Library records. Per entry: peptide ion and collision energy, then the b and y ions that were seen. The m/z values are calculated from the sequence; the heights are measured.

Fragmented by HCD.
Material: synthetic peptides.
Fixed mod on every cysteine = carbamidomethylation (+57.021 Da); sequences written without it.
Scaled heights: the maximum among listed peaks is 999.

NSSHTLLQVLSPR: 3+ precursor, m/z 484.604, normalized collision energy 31
472.288/999 y4
571.356/734 y5
359.204/543 y3
640.305/283 b6
753.389/263 b7
699.415/231 y6
881.448/176 b8
272.172/161 y2
527.221/122 b5
175.119/100 y1
441.227/64 b8++
377.198/51 b7++
980.516/36 b9
426.173/36 b4
236.648/35 y4++
812.499/31 y7
202.082/28 b2
320.656/24 b6++
639.346/20 b12++
1026.631/15 y9
264.114/13 b5++
490.762/12 b9++
925.583/10 y8
180.106/9 y3++
582.348/9 y10++
669.380/8 y12++
286.182/8 y5++
625.864/8 y11++
350.211/3 y6++

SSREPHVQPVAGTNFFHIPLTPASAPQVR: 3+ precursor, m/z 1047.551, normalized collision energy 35
1136.642/999 y11
921.454/264 b8
825.458/176 y8
730.866/158 b14++
175.119/148 y1
793.395/136 b7
461.230/124 b8++
804.400/123 b15++
1249.726/88 y12
559.291/86 b10++
499.299/77 y4
460.215/77 b4
594.810/72 b11++
1754.861/60 b16
694.327/57 b6
877.934/57 b16++
926.505/53 y9
946.464/51 b17++
1386.785/51 y13
623.320/42 b12++
397.201/37 b7++
1188.612/36 b11
1039.589/34 y10
331.172/34 b3
1117.575/33 b10
1051.532/33 b19++
673.844/31 b13++
347.667/29 b6++
1460.724/27 b14
509.757/25 b9++

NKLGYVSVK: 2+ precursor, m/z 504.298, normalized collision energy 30
765.451/999 y7
652.366/887 y6
147.113/434 y1
243.145/347 b2
356.229/322 b3
333.213/276 y3
447.276/178 y8++
246.181/144 y2
432.282/113 y4
762.414/102 b7
595.345/79 y5
861.483/70 b8
675.382/67 b6
576.314/34 b5
413.251/30 b4
893.545/11 y8

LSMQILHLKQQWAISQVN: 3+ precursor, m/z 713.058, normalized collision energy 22
1003.056/999 b17++
953.522/952 b16++
133.061/711 y1
845.977/635 b14++
232.129/229 y2
447.220/152 y4
789.435/146 b13++
660.876/69 b11++
201.123/68 b2
889.493/64 b15++
360.188/52 y3
573.307/48 b5

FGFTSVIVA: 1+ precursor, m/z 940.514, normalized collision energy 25
752.398/999 b7
639.314/747 b6
851.466/581 b8
453.213/236 b4
540.245/143 b5
352.166/72 b3
205.097/32 b2
189.123/24 y2
488.308/22 y5

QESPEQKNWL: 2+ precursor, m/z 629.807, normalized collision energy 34
258.108/999 b2
457.740/531 y7++
345.140/495 b3
914.473/480 y7
560.319/464 y4
318.181/423 y2
442.193/296 b4
1001.505/273 y8
132.102/252 y1
688.378/244 y5
817.420/130 y6
501.256/90 y8++
699.294/86 b6
941.432/78 b8
571.236/71 b5
564.259/68 b9++
432.224/68 y3
827.389/66 b7

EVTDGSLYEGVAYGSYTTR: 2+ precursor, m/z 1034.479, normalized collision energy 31
1074.521/999 y10
1366.627/988 y12
918.432/865 y8
1203.564/824 y11
684.331/586 y6
847.394/471 y7
1479.711/323 y13
1623.765/189 y15
1017.500/158 y9
1566.743/146 y14
1738.792/124 y16
229.118/95 b2
175.119/90 y1
540.278/83 y4
1839.840/78 y17
377.214/77 y3
627.310/69 y5
589.246/67 b6
702.330/62 b7
276.167/49 y2
865.394/39 b8
502.214/38 b5
330.166/30 b3
445.193/18 b4
1051.458/17 b10
994.436/13 b9

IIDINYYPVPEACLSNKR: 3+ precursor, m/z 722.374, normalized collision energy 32
537.772/999 y9++
1074.536/967 y9
1270.657/859 y11
342.202/651 b3
635.832/498 y11++
717.364/412 y12++
227.175/286 b2
848.441/157 y7
855.917/109 y14++
175.119/107 y1
969.973/97 y16++
504.289/95 y4
1433.721/93 y12
777.404/88 y6
1173.604/70 y10
798.896/69 y13++
587.306/63 y10++
732.393/58 b6
977.483/56 y8
895.456/46 b7
617.373/44 y5
424.724/39 y7++
455.286/35 b4
912.459/35 y15++
569.329/26 b5
1026.515/24 y17++
303.214/21 y2
417.257/21 y3
1596.784/12 y13

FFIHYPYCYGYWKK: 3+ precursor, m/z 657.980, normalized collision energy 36
708.350/999 b5
147.113/859 y1
681.372/855 y5
844.435/755 y6
1264.582/678 y9
275.208/663 y2
545.287/659 b4
1004.466/544 y7
461.287/479 y3
295.144/385 b2
805.403/254 b6
968.466/130 b7
624.350/100 y4
632.795/96 y9++
422.721/79 y6++
341.190/70 y5++

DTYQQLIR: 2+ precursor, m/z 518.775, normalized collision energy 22
410.737/999 y6++
657.404/837 y5
820.468/729 y6
529.346/688 y4
175.119/404 y1
217.082/382 b2
288.203/337 y2
401.287/256 y3
749.346/164 b6
508.204/108 b4
862.430/108 b7
461.261/91 y7++
636.262/89 b5
380.145/73 b3
329.206/60 y5++